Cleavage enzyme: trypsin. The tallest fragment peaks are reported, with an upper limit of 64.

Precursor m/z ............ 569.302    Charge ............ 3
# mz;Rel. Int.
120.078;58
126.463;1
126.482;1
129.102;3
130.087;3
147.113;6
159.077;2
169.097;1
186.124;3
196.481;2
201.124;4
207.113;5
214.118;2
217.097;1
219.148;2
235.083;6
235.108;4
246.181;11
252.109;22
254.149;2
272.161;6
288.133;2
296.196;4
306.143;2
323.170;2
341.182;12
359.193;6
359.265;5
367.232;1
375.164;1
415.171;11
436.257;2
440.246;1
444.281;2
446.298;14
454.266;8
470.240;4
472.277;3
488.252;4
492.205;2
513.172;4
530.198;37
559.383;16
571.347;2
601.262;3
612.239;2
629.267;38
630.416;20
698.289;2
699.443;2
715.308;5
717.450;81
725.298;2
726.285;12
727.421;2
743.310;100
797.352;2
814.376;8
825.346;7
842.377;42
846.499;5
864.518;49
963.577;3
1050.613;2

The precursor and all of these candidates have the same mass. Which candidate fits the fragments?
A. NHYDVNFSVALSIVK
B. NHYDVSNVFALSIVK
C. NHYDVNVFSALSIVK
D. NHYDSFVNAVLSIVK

C: NHYDVNVFSALSIVK. Matched b and y ion counts: 12 for A, 10 for B, 15 for C and 8 for D.

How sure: almost certain
Peak assignments: y1-H2O = 129.10 | y1-NH3 = 130.09 | y1 = 147.11 | SA internal = 159.08 | VN-CO internal = 186.12 | LS internal = 201.12 | FS-CO internal = 207.11 | VN internal = 214.12 | FS-H2O internal = 217.10 | b2-NH3 = 235.08 | FS internal = 235.11 | y2 = 246.18 | b2 = 252.11 | SAL-H2O internal = 254.15 | SAL internal = 272.16 | FSA-H2O internal = 288.13 | FSA internal = 306.14 | SALS internal = 359.19 | y3 = 359.27 | b3 = 415.17 | y4 = 446.30 | YDVN internal = 492.21 | b4-NH3 = 513.17 | b4 = 530.20 | y5 = 559.38 | b5-NH3 = 612.24 | b5 = 629.27 | y6 = 630.42 | y7-H2O = 699.44 | y7 = 717.45 | b6-H2O = 725.30 | b6-NH3 = 726.29 | b6 = 743.31 | b7-NH3 = 825.35 | b7 = 842.38 | y8-H2O = 846.50 | y8 = 864.52 | y9 = 963.58